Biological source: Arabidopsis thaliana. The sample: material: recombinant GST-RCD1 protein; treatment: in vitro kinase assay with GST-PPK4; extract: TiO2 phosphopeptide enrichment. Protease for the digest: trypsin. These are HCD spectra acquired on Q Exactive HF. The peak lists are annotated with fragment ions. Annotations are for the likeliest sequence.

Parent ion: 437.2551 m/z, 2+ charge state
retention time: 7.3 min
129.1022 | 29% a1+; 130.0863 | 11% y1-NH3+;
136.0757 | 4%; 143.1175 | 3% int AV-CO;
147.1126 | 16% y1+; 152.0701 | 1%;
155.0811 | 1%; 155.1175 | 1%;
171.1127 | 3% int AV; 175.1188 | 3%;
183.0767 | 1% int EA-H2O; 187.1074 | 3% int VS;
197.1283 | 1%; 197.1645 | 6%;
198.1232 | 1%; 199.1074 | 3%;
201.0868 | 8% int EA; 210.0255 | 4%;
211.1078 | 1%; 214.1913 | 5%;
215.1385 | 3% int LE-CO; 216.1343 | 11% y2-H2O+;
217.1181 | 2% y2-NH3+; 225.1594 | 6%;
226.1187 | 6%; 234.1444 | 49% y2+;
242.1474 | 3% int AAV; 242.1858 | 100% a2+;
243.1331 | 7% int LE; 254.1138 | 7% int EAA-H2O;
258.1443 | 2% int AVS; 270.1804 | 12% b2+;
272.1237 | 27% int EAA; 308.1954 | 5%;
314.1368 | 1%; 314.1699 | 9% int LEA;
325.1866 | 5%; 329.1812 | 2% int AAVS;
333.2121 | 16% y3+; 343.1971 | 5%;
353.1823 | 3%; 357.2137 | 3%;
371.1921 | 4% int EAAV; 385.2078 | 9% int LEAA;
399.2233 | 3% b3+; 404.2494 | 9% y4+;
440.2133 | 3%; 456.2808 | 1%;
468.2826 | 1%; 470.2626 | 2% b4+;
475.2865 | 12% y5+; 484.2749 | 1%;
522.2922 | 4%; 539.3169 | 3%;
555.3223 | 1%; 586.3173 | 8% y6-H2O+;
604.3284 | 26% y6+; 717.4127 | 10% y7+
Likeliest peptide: K[Formyl]LEAAVSK [moderate, 75%]; alternatively [Formyl]-KLEAAVSK [very low, 15%]
The doubt is over which residue is modified.